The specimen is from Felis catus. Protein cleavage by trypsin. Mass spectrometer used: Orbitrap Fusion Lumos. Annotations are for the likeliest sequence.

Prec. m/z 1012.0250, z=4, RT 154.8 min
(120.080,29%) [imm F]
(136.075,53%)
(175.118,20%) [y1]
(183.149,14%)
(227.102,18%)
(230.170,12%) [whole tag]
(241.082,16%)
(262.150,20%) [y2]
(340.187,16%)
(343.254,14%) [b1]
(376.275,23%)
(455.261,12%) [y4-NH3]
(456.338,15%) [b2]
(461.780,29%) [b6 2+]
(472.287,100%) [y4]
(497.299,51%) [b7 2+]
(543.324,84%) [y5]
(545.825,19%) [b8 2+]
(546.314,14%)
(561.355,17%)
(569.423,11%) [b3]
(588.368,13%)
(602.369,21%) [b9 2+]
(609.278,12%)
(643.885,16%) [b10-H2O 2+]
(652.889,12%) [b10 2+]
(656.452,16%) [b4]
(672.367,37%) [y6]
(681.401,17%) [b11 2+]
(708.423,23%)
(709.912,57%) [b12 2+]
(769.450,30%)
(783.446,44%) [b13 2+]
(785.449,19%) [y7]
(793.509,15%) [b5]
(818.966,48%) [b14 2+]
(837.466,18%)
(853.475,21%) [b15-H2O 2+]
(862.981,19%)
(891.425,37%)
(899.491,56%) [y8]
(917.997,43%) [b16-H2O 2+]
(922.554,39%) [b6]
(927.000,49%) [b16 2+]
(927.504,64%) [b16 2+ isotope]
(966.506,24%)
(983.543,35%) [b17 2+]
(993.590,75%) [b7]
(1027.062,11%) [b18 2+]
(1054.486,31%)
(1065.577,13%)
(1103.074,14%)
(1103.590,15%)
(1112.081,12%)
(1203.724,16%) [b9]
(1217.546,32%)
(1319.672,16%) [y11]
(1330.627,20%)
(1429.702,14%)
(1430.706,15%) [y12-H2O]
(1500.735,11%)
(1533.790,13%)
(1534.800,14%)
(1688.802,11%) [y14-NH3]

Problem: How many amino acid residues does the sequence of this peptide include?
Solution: 35 amino acid residues.

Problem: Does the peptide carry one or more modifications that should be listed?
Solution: Yes. What should be reported: a TMT 6/10/11-plex tag on the N-terminus and carbamidomethylation on C25.

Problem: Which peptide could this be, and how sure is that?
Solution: [TMT6plex]-LLISHEAPLTGGFASEISSTVQEEC[Carbamidomethyl]FLNLEAPISR (99%)

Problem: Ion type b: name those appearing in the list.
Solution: b1, b2, b3, b4, b5, b6, b7, b8, b9, b10, b11, b12, b13, b14, b16, b17 and b18.